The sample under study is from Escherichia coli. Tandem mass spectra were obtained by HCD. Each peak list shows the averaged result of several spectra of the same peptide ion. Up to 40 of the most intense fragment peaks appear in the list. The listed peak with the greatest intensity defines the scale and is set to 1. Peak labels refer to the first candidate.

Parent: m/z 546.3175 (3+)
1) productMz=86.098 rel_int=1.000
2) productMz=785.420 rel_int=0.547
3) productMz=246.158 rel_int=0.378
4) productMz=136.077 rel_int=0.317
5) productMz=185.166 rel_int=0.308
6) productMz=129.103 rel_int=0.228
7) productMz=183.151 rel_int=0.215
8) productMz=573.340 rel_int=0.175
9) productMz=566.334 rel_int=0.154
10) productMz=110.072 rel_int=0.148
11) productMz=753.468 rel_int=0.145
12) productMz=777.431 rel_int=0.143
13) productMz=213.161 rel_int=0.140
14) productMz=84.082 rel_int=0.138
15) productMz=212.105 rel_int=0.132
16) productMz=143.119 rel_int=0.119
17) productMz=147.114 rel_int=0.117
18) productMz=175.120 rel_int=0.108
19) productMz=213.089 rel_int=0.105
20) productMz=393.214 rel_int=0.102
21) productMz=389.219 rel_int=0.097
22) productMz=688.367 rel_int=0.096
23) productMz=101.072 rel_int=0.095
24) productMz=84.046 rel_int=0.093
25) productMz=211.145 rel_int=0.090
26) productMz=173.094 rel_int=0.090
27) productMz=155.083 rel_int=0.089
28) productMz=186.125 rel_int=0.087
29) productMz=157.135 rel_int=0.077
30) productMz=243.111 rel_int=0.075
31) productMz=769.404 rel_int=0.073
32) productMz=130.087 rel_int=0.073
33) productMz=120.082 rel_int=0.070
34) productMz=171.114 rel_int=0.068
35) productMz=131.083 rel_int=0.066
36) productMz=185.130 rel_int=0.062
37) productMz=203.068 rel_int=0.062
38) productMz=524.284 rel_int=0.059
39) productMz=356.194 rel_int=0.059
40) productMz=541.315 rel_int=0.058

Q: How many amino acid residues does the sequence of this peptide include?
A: Number of residues: 15.

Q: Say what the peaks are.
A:
  84.05 Imm-Q-NH3
  84.08 Imm-K-NH3
  86.10 Imm-L/I
  101.07 Imm-Q
  143.12 internal LG-CO
  171.11 internal LG
  175.12 y1+
  185.17 a2+
  186.13 internal GK
  213.09 internal PD
  213.16 b2+
  243.11 internal NQ
  246.16 y2+
  356.19 internal LNQ
  393.21 y7++
  573.34 y5+
  688.37 y6+
  753.47 b7+
  785.42 y7+

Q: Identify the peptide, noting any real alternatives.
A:
#1 VLGKLNQVPDVIDAR	firm

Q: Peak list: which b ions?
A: b2 and b7.

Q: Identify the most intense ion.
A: The peak at m/z 86.098 belongs to Imm-L/I, i.e. the immonium ion of leucine or isoleucine.

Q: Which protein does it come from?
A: GTP pyrophosphokinase (relA, P0AG20), residues 725 to 739.